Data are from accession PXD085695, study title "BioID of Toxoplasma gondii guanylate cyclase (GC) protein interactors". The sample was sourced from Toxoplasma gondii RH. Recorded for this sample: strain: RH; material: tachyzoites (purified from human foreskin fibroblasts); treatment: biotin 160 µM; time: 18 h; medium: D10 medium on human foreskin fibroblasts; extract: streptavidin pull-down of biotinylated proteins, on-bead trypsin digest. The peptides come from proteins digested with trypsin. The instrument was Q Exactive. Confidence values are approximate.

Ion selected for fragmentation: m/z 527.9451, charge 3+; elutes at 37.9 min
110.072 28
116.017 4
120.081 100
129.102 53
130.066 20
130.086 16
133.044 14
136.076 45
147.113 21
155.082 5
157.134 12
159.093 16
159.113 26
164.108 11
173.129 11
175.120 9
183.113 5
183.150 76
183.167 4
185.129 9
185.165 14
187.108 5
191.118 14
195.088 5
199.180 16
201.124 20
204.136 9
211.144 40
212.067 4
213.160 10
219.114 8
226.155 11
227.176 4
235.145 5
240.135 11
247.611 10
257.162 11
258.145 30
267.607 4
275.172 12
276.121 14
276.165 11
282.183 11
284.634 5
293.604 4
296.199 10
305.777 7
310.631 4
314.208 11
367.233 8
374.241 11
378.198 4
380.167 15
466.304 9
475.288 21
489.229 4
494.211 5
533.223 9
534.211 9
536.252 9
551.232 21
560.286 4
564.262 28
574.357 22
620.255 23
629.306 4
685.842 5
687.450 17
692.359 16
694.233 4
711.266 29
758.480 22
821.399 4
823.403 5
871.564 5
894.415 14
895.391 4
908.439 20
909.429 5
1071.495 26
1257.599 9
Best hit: HGANNGC(+57.02)IALVTVQK
Estimated probability: 0.99
Chemical formula: C66H112N22O21S; Precursor error: +2.6 ppm; Matched intensity: 36%; Cleavages seen: 12 of 14; Observed mass: 1580.813 Da; Stretches of unproven order: H1-G2, A3-N4
Matched peaks:
110.072	imm H
129.102	y1-H2O
130.086	y1-NH3
133.044	imm C(cam)
147.113	y1
195.088	b2
247.611	b5(2+)
257.162	y2-H2O
258.145	y2-NH3
267.607	b6-NH3(2+)
275.172	y2
276.121	b6(2+)
296.199	internal-LVT-H2O
314.208	internal-LVT
374.241	y3
380.167	b4
475.288	y4
494.211	b5
533.223	b6-H2O
534.211	b6-NH3
551.232	b6
574.357	y5
687.450	y6
694.233	b7-NH3
711.266	b7
758.480	y7
871.564	y8
895.391	b9